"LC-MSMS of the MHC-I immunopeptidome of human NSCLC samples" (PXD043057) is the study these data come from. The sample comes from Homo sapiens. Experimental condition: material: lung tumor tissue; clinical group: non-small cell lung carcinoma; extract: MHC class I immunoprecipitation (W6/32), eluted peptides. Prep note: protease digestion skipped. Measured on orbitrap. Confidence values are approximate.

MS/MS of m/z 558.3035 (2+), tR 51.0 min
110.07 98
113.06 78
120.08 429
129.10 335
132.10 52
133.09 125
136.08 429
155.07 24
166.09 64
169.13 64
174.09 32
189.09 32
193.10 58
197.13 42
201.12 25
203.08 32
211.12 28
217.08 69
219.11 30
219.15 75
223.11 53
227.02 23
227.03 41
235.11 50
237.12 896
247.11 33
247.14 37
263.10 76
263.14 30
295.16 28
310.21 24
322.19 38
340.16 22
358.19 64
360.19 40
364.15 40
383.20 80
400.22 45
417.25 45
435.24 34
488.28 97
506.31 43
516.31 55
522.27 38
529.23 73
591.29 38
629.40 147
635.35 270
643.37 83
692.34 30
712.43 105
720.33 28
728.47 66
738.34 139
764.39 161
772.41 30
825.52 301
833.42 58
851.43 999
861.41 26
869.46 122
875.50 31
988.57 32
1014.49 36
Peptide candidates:
  VFPEHLARF | 99%
Mods: none; Calculated monoisotopic mass: 1114.5924 Da; Precursor error: +0.1 ppm; Bonds covered: 6 of 8; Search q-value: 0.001; Protein match: Serine/threonine-protein kinase LATS2 (LATS2, Q9NRM7); Position in protein: 762-770; Organism: Homo sapiens; Order not shown by the fragments: V1-F2, L6-A7
Labelled peaks: y1 (166.09), y2 (322.19), y4 (506.31), y5 (643.37), y6 (772.41), y7 (869.46), y7^2 (435.24), b2 (247.14), a2 (219.15), Imm-H (110.07), Imm-F (120.08)
Probably co-isolated: KYPVLVERI, charge 2, m/z 558.84; its peaks: y1 (132.10), y3 (417.25), y4 (516.31), y5 (629.40), y6 (728.47), y7 (825.52)